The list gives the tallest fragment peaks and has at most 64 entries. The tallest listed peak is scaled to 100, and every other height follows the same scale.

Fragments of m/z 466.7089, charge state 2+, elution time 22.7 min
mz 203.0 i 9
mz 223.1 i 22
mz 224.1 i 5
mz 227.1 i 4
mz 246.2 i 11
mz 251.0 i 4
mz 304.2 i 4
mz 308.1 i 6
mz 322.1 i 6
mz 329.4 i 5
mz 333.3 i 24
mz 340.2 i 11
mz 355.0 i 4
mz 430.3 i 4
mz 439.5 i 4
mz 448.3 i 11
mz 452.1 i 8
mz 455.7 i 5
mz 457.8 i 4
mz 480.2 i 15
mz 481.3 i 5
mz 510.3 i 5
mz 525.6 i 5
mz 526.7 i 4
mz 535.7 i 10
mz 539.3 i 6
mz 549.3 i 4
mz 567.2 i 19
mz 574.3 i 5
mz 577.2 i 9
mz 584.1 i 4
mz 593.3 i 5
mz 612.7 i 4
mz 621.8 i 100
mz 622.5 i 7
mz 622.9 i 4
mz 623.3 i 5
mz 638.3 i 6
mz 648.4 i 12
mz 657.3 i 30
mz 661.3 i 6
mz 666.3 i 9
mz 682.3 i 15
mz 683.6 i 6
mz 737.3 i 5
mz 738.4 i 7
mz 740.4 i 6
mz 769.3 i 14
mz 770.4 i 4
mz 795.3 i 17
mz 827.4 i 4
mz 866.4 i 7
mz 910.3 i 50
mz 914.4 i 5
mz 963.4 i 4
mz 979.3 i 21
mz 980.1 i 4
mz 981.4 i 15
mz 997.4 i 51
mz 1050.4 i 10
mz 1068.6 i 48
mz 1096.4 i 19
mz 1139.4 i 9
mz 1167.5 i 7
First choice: YSGDAVHPS [high, 90%]
Formula: C40H57N11O15 | Monoisotopic mass: 931.4036 Da | Precursor mass error: -0.3 ppm | Matched intensity: 14% | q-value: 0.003 | Protein match: Regulator of nonsense transcripts 1 homolog (UPF1, Q9FJR0) | Protein positions: 385-393 | Organism: Arabidopsis thaliana | Specificity: one end was not made by the enzyme | Order not fixed by the main ion series: A5-V6
Labelled peaks: y(2) = 203.0, y(3) = 340.2, y(5) = 510.3, y(7) = 682.3, y(8) = 769.3, b(2) = 251.0, b(3) = 308.1, b(6) = 593.3, b(8) = 827.4, y(3)-H2O = 322.1, a(2) = 223.1, p-H2O²⁺ = 457.8, y(8)+i = 770.4

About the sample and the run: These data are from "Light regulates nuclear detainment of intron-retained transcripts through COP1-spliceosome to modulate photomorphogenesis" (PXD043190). The analysed material came from Arabidopsis thaliana. The study asks how light and the E3 ligase COP1 control intron retention and nuclear detainment of intron-retained transcripts through the spliceosome during Arabidopsis seedling photomorphogenesis. For this proteomics part, tagged dominant cop1-6 suppressor proteins (DCS1–DCS6) were immunoprecipitated from overexpression lines, and co-purified proteins were identified to define the DCS interactomes and their links to the spliceosome. Conditions of this sample: genotype: DCS5 overexpression (YFP tag); treatment: immunoprecipitation bait DCS5 (YFP tag). The protease here was trypsin. Spectra from Orbitrap Fusion, fragmentation method HCD. Expect fragment mass errors of up to 0.5 m/z.